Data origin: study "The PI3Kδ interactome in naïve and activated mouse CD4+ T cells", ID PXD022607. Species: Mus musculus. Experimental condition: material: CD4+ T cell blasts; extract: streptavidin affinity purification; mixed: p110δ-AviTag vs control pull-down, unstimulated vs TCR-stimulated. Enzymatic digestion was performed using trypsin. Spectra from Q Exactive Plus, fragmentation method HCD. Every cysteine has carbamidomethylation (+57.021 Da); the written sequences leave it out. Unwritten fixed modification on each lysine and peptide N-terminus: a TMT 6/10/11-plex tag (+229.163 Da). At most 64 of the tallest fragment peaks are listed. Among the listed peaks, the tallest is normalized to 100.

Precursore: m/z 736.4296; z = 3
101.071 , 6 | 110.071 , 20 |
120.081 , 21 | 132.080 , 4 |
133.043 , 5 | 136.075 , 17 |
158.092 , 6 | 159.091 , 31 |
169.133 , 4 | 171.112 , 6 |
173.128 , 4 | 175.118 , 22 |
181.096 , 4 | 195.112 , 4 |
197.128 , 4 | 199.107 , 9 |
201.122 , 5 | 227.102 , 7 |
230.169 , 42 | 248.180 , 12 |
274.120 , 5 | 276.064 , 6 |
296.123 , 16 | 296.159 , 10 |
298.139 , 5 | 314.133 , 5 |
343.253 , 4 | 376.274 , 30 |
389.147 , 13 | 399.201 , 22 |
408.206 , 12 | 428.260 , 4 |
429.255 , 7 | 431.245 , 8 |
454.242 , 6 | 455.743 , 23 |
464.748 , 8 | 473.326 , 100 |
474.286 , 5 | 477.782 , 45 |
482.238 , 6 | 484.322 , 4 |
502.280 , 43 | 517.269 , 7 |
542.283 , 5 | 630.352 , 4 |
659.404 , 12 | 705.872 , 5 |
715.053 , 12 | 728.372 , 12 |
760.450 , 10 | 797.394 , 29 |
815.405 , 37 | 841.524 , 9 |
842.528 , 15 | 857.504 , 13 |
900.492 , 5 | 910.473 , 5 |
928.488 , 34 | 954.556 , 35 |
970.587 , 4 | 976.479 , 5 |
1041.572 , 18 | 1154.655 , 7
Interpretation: NSAPESILLVPPTWPK
Confidence in the match: 99%
PTMs: only the fixed ones; Elemental formula: C98[13C]8H169N21[15N]2O27; Calculated mass: 2206.2767 Da; Explained intensity: 68%; Bonds covered: 13 of 15; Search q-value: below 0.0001; Protein: Nuclear factor of activated T-cells, cytoplasmic 2 (Nfatc2, Q60591); Residues: 364-379; Organism: Mus musculus
Peak annotations:
473.326  y_2
477.782  y_6(2+)
502.280  b_3
230.169  cleaved tag
815.405  b_6
954.556  y_6
928.488  b_7
159.091  imm W
376.274  y_1
797.394  b_6-18
1041.572  b_8
296.123  int. PES-18
857.504  y_5
659.404  y_3
728.372  b_5
296.159  int. PPT
760.450  y_4
199.107  int. PT
431.245  b_2
1154.655  b_9
429.255  y_5(2+)
227.102  int. PE
482.238  int. PPTW
171.112  int. PT-28
201.122  int. SI
910.473  b_7-18
314.133  int. PES
474.286  a_3
900.492  a_7
298.139  int. APE
169.133  int. VP-28
195.112  int. PP
197.128  int. VP
181.096  int. PT-18
173.128  int. SI-28